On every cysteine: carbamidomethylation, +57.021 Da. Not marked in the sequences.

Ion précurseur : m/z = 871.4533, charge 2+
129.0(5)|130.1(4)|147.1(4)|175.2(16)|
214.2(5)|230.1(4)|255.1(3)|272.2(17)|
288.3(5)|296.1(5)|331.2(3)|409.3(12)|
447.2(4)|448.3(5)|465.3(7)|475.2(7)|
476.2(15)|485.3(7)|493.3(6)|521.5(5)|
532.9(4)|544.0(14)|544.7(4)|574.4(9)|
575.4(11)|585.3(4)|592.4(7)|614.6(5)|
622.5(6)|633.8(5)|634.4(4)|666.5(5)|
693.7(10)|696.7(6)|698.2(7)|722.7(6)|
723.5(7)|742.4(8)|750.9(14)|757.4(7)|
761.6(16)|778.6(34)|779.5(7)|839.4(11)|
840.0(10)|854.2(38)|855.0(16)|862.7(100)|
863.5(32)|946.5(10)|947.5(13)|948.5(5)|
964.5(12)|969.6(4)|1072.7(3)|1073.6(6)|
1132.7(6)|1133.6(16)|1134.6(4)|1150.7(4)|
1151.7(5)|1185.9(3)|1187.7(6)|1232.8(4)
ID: QLGGHVWADGGVRHPR (0.99)
Modifications: none | Calculated monoisotopic mass: 1740.8921 Da | Precursor error: -0.0 ppm | From protein: GMP reductase (guaB1, A0QYE8) | Protein's organism: Mycolicibacterium smegmatis
Ion assignments: 175.2 -> y1+, 214.2 -> a2+, 255.1 -> y2-NH3+, 272.2 -> y2+, 409.3 -> y3+, 465.3 -> a5+, 475.2 -> b5-H2O+, 476.2 -> b5-NH3+, 493.3 -> b5+, 574.4 -> b6-H2O+, 575.4 -> b6-NH3+, 592.4 -> b6+, 750.9 -> y14++, 761.6 -> y7-NH3+ or b7-NH3+, 778.6 -> y7+, 779.5 -> y7+ isotope, 862.7 -> p-H2O++, 946.5 -> b9-H2O+ or y9-H2O+, 947.5 -> y9-NH3+ or b9-NH3+, 964.5 -> y9+ or b9+, 1132.7 -> y10-H2O+, 1133.6 -> y10-NH3+, 1134.6 -> y10-NH3+ isotope, 1150.7 -> y10+, 1232.8 -> y11-NH3+

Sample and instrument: The biological material was derived from Mycolicibacterium smegmatis. Sample conditions: material: whole cells; medium: Middlebrook 7H9; time: mid-exponential phase (OD600 0.8); genotype: wild type. Digestion protease: trypsin. Instrument | Orbitrap Fusion. Fragment m/z values are accurate only to about 0.5.